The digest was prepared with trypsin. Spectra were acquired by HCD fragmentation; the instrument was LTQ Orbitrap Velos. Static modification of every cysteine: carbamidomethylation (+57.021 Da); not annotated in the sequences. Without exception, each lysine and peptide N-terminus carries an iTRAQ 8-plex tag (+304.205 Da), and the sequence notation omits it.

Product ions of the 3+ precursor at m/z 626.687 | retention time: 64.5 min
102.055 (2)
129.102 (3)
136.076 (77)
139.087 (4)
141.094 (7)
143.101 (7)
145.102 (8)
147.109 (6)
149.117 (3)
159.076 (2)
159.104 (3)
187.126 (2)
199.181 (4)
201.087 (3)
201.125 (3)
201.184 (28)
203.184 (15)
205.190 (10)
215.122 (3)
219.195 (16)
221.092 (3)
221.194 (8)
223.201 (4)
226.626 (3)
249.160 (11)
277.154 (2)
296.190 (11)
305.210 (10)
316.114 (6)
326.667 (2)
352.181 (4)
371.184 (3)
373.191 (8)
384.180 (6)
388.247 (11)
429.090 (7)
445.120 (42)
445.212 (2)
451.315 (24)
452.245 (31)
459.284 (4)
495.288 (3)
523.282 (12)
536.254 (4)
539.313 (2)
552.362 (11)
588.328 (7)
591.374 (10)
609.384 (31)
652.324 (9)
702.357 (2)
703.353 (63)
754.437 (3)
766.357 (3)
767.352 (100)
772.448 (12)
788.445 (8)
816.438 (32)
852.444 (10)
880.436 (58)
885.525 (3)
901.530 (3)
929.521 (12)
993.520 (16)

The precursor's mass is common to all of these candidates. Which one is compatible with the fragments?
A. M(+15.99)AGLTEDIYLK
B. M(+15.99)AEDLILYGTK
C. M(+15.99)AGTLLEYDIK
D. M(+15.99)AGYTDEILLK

Best fit: B
b and y ions with a match: 3 for A, 11 for B, 3 for C and 3 for D.

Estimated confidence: firm
Annotated peaks:
ion	m/z
immonium E	102.055
immonium Y	136.076
internal GT	159.076
internal AE	201.087
internal YG	221.092
internal LY-CO	249.160
internal LY	277.154
y3-H2O 2+	296.190
intact tag	305.210
internal AED	316.114
y1	451.315
b1	452.245
b2-CH4SO	459.284
a2	495.288
b2	523.282
y2	552.362
b3-CH4SO	588.328
y3-H2O	591.374
y3	609.384
b3	652.324
b4-CH4SO	703.353
y4-H2O	754.437
b4	767.352
y4	772.448
b5-CH4SO	816.438
a5	852.444
b5	880.436
y5	885.525
b6-CH4SO	929.521
b6	993.520